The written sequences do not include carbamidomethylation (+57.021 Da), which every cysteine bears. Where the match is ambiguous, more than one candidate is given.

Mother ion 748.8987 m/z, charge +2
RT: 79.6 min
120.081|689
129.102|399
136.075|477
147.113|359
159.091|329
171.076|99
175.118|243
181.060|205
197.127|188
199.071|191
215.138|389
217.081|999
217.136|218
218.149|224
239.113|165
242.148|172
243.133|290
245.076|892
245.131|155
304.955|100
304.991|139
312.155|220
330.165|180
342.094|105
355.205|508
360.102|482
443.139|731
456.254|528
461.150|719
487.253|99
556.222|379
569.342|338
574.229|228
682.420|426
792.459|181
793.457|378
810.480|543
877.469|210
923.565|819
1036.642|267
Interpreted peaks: 147.11 = y(1) +K | 218.15 = y(2) +A | 355.21 = y(3) +H | 456.25 = y(4) +T | 569.34 = y(5) +L | 682.42 = y(6) +L | 810.48 = y(7) +Q | 923.57 = y(8) +I | 1036.64 = y(9) +L | 245.08 = b(2) +DE | 360.10 = b(3) +D | 461.15 = b(4) +T | 574.23 = b(5) +L | 129.10 = y(1)-H2O | 793.46 = y(7)-NH3 | 342.09 = b(3)-H2O | 443.14 = b(4)-H2O | 556.22 = b(5)-H2O | 217.08 = a(2) | 197.13 = TL-H2O internal | 215.14 = TL internal | 239.11 = TH internal | 242.15 = IQ internal | 312.16 = DTL-H2O internal | 330.17 = DTL internal
Hits:
* DEDTLIQLLTHAK, probability 99%
Monoisotopic mass: 1495.7882 Da
Precursor mass error: -3.6 ppm
Intensity explained: 75%
Protein's organism: Mus musculus
Order not shown by the fragments: D1-E2

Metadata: In terms of species, the sample is from Mus musculus. Conditions of this sample: material: male germ cells; fraction: fraction 2. Peptides were generated by digestion with trypsin. The instrument was Q Exactive HF, and the fragmentation method was HCD.